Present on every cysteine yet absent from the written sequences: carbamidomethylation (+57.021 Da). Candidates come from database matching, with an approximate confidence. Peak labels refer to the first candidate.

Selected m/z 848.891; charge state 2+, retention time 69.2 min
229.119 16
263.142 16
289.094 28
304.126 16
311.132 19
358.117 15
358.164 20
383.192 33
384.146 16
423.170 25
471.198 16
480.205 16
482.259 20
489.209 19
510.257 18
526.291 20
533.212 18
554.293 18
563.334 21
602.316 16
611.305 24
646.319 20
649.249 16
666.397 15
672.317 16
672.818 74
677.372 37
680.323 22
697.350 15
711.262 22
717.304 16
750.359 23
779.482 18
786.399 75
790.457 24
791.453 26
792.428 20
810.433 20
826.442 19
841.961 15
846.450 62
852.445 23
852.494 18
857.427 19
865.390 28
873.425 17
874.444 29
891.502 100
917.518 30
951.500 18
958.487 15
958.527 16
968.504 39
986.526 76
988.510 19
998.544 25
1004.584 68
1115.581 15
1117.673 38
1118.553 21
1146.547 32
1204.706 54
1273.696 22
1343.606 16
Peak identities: 263.142 -> y(2)+ +LM | 423.170 -> y(3)+ +C | 711.262 -> y(5)+ +CQ | 510.257 -> b(5)+ | 786.399 -> b(7)+ +YL | 873.425 -> b(8)+ +S | 986.526 -> b(9)+ +I | 1146.547 -> b(10)+ +C | 968.504 -> b(9)-H2O+ | 482.259 -> a(5)+ | 958.527 -> a(9)+ | 1118.553 -> a(10)+
Rank 1: LPSPDYLSICQCLM 99%
Mods: only the fixed ones
Theoretical neutral mass: 1695.7670 Da
Matched intensity: 22%
Bond coverage: 7 of 13
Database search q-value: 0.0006
Measured neutral mass: 1695.767 Da
Peptide ends: one end was not made by the enzyme
Order taken from the database: L1-D5, Y6-L7, L13-M14

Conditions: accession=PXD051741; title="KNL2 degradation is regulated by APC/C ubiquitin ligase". organism=Arabidopsis thaliana. Sample details: extract: IgG bead affinity purification, in-gel tryptic digest. enzyme=trypsin. MS/MS acquired on maXis.